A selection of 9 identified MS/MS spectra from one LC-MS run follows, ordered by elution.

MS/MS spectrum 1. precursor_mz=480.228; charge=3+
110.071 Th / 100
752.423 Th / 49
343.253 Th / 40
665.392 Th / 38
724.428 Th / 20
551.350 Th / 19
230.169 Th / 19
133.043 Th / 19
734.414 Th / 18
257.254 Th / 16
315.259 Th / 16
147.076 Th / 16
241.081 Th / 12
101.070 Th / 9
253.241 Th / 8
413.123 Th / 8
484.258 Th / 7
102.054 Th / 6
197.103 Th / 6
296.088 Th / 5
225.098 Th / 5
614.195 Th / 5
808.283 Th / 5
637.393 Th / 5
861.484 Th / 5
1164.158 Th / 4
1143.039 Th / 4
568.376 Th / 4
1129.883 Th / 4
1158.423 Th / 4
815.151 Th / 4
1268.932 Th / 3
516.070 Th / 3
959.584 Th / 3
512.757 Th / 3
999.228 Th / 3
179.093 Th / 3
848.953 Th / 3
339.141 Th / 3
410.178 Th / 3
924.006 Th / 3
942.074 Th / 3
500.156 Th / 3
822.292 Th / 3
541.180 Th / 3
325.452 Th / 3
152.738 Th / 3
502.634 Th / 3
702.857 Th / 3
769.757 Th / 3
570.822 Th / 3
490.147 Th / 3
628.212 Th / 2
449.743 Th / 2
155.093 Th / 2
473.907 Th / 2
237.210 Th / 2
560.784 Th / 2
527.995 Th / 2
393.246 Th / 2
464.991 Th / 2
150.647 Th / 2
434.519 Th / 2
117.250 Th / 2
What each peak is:
immonium Q	101.070
immonium H	110.071
immonium C(cam)	133.043
y1	147.076
int SH-CO	197.103
int SH	225.098
tag ion	230.169
a1	315.259
int NSH	339.141
b1	343.253
int HANS	410.178
int HC[+57.0215]D	413.123
int SHC[+57.0215]D	500.156
int HC[+57.0215]DQ	541.180
b3	551.350
a4	637.393
b4	665.392
a5	724.428
b5-H2O	734.414
b5	752.423
Putative peptide: [+229.1629]-LHANSHC[+57.0215]DQQ
Confidence: 0.85

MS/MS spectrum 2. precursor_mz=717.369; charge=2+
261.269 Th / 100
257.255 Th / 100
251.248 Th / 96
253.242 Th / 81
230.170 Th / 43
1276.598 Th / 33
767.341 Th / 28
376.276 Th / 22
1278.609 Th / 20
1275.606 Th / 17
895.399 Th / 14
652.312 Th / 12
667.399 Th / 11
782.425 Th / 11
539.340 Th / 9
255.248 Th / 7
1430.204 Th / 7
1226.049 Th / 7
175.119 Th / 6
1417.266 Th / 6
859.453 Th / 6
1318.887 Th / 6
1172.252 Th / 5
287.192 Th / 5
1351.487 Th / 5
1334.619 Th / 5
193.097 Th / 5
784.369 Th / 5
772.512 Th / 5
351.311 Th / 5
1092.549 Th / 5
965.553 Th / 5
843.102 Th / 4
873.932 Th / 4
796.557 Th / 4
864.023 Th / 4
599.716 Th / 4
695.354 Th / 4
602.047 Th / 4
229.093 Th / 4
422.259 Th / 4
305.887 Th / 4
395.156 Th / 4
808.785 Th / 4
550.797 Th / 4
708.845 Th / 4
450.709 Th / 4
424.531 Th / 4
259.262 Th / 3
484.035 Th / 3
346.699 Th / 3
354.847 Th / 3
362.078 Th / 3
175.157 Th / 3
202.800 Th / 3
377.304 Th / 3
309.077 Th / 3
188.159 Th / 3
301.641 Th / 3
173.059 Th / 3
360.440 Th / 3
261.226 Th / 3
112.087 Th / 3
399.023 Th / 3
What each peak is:
tag ion	230.170
b1	287.192
y1	376.276
a2	422.259
y2	539.340
b4	652.312
y3	667.399
b5	767.341
y4	782.425
b6	895.399
Putative peptide: [+229.1629]-GYSDDQYK[+229.1629]
Confidence: 0.90

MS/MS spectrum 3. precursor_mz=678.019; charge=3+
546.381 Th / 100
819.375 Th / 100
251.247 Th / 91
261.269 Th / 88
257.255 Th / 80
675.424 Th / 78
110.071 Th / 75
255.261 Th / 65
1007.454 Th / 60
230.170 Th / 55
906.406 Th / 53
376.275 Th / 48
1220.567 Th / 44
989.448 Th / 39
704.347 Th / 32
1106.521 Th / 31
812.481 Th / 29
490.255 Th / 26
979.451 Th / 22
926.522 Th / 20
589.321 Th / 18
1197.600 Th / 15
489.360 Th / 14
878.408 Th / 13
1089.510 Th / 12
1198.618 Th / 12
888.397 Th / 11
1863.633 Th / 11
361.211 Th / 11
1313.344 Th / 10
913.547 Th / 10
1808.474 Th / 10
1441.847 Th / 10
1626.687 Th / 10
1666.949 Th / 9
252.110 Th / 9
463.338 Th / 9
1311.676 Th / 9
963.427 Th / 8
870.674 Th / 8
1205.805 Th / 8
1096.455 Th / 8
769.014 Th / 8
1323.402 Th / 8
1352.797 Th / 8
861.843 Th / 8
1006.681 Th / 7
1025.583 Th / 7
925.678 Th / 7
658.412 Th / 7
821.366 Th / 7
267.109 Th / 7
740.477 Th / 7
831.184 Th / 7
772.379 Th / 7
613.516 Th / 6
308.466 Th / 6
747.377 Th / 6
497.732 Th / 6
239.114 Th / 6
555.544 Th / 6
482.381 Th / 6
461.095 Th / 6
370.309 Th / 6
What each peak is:
immonium H	110.071
tag ion	230.170
int HE-CO	239.114
int NH	252.110
int HE	267.109
b1	361.211
y1	376.275
y2	489.360
b2	490.255
y3	546.381
b3	589.321
y4	675.424
b4	704.347
y5	812.481
b5	819.375
a6	878.408
b6-H2O	888.397
b6	906.406
y6	926.522
b7-H2O	989.448
b7	1007.454
b8	1106.521
b9	1220.567
y10-NH3	1311.676
Putative peptide: [+229.1629]-MEVDDSTVNHEGIK[+229.1629]
Confidence: 0.99

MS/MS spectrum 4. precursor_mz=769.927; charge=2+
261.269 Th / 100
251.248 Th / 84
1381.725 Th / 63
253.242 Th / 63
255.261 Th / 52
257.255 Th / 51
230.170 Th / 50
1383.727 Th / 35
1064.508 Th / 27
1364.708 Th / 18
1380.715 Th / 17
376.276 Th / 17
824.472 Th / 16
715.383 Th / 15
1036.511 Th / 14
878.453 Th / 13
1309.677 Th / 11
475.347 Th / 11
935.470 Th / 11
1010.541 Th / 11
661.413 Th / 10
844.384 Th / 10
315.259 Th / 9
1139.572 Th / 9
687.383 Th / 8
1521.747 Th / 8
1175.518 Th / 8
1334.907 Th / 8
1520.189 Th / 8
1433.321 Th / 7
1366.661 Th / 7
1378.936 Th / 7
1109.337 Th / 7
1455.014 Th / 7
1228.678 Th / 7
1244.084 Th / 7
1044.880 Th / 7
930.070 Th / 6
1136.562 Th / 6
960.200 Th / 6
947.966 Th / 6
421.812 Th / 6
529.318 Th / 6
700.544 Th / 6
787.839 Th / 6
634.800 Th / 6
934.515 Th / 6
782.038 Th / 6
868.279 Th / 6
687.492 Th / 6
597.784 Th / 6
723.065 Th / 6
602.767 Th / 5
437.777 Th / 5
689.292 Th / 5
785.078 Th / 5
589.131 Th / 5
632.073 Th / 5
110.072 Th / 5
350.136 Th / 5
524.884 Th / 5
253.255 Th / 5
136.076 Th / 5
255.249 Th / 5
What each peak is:
immonium Y	136.076
tag ion	230.170
a1	315.259
y1	376.276
y2	475.347
b3	529.318
y4	661.413
a5	687.383
b5	715.383
y5	824.472
b6	878.453
b7	935.470
y7	1010.541
a8	1036.511
b8	1064.508
y8	1139.572
Putative peptide: [+229.1629]-LGEGEYGEVK[+229.1629]
Confidence: 0.99

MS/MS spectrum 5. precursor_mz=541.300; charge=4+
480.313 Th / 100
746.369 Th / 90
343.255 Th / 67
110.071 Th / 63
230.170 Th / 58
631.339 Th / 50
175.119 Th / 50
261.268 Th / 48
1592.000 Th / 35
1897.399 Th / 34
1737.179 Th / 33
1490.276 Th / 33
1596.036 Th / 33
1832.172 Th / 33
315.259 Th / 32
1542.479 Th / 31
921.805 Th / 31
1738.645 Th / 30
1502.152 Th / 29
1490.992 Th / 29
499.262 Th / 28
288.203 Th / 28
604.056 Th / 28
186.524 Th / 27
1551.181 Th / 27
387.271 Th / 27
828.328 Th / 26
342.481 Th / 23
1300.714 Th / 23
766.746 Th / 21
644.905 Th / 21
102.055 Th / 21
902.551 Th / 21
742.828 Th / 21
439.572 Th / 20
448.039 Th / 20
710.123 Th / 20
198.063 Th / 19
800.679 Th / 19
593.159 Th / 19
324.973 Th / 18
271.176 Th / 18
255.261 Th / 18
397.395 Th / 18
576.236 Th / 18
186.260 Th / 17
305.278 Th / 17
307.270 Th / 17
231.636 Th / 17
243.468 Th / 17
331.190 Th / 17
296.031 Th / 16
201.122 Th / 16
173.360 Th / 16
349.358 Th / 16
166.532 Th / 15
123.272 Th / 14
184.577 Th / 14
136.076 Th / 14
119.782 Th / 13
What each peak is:
immonium E	102.055
immonium H	110.071
y1	175.119
tag ion	230.170
y2-NH3	271.176
y2	288.203
a1	315.259
b1	343.255
y3	387.271
b2	480.313
int INRD	499.262
y5	631.339
y6	746.369
b9-NH3	1300.714
Putative peptide: [+229.1629]-IHIINRDEPVDDEVLR
Confidence: 0.90

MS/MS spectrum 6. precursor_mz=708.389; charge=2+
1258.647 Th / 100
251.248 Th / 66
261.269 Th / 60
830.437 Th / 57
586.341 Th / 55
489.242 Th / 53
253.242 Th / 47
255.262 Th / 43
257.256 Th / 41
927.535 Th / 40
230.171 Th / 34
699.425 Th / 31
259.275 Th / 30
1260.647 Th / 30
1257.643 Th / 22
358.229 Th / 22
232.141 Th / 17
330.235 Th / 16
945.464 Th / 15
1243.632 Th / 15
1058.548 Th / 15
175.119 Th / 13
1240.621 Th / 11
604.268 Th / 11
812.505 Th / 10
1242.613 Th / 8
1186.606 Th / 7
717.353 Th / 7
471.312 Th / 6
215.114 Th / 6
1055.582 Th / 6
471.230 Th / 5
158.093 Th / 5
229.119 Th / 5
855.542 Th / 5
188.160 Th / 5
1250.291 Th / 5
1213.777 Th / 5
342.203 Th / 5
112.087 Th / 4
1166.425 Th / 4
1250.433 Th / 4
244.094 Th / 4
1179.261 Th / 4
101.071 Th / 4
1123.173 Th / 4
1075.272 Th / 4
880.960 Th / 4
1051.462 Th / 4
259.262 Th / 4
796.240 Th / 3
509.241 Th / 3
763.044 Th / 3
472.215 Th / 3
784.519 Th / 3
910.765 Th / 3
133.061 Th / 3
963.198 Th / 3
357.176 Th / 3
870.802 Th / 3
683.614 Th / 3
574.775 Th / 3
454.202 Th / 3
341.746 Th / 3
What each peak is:
immonium Q	101.071
immonium R-NH3	112.087
y1-NH3	158.093
y1	175.119
y2-NH3	215.114
tag ion	230.171
y2	232.141
a1	330.235
int LDL	342.203
int LDQ	357.176
b1	358.229
y4-H2O	471.230
b2	471.312
y4-NH3	472.215
y4	489.242
b3	586.341
y5	604.268
b4	699.425
y6	717.353
b5	812.505
y7	830.437
b6	927.535
y8	945.464
y9	1058.548
Putative peptide: [+229.1629]-QLDLLDQEGR
Confidence: 0.99

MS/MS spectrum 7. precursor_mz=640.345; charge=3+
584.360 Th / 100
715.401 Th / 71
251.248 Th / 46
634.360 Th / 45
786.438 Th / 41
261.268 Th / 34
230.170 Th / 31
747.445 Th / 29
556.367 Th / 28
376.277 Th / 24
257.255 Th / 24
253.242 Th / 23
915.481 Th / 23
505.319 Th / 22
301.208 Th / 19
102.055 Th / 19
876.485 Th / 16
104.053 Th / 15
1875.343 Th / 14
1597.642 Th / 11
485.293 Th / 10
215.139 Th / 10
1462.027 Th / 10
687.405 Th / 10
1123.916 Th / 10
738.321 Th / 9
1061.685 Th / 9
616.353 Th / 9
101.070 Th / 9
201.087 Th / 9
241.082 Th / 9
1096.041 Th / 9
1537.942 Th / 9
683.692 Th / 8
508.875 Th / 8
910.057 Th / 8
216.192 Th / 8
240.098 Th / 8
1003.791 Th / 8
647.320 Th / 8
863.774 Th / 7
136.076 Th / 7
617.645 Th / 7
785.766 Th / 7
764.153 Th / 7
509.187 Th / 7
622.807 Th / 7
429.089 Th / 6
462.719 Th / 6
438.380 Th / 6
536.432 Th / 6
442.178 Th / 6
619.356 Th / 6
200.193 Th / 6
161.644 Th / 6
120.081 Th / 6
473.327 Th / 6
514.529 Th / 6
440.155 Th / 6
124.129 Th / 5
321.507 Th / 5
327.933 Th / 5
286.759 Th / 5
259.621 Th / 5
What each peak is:
immonium Q	101.070
immonium E	102.055
immonium M	104.053
int AE	201.087
tag ion	230.170
b1	301.208
y1	376.277
b3	485.293
y2	505.319
a4	556.367
b4	584.360
y3-H2O	616.353
y3	634.360
a5	687.405
b5	715.401
y4	747.445
b6	786.438
y5	876.485
b7	915.481
Putative peptide: [+229.1629]-APSVMAEQELEEK[+229.1629]
Confidence: 0.99

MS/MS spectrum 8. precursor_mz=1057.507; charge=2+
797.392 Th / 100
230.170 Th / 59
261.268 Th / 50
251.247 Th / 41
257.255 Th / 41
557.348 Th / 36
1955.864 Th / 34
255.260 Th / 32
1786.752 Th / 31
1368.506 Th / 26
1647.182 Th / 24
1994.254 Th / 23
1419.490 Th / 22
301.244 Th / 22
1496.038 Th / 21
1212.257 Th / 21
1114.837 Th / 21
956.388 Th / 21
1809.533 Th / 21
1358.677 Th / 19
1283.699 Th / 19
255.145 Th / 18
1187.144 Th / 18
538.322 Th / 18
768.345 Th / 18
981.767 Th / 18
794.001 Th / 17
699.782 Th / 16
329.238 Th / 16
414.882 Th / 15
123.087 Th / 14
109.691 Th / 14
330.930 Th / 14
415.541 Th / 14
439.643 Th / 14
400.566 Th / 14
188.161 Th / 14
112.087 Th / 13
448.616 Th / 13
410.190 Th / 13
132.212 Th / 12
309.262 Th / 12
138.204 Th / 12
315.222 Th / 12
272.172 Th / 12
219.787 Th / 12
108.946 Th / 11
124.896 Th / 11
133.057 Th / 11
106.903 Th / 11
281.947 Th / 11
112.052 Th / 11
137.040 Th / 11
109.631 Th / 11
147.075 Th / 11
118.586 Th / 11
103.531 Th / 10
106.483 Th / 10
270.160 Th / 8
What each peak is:
immonium R-NH3	112.087
tag ion	230.170
y2-NH3	255.145
y2	272.172
a1	301.244
b1	329.238
b3	557.348
y7	797.392
Putative peptide: [+229.1629]-VIDEEC[+57.0215]LNDGFGYTPR
Confidence: 0.90

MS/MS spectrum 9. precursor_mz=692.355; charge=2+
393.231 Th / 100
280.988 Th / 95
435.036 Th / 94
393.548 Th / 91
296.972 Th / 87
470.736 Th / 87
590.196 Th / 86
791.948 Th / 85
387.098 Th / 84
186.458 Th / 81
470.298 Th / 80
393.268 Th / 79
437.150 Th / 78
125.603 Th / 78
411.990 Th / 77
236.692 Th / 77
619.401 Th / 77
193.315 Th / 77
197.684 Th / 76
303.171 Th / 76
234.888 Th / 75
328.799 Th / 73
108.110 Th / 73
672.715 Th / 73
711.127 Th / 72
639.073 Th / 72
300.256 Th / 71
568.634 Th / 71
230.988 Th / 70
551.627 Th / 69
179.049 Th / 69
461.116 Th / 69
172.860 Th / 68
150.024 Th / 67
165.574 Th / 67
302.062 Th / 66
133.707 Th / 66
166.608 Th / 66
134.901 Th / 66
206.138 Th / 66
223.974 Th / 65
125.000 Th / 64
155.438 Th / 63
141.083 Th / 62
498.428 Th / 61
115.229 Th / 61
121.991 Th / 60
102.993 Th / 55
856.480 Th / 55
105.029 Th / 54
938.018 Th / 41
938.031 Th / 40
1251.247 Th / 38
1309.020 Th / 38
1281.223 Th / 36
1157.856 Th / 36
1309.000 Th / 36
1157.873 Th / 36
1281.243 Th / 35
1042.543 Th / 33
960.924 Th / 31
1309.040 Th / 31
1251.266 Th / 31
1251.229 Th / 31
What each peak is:
y1	179.049
b1	393.231
b3	619.401
Putative peptide: [+229.1629]-YLLIDQETC[+57.0215]
Confidence: 0.90

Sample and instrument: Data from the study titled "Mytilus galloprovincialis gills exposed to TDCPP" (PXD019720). The sample was sourced from Mytilus galloprovincialis. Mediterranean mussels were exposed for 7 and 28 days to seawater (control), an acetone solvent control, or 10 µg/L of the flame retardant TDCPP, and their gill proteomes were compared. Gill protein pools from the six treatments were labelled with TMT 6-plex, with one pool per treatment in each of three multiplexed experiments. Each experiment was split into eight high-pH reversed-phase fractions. The sample: run type: fraction series; material: gills; mixed conditions: control, solvent control (acetone) and TDCPP 10 µg/L at 7 and 28 days; extract: high pH reversed-phase peptide fraction; fraction: fraction 2. Digest: trypsin. Acquired on LTQ Orbitrap Elite.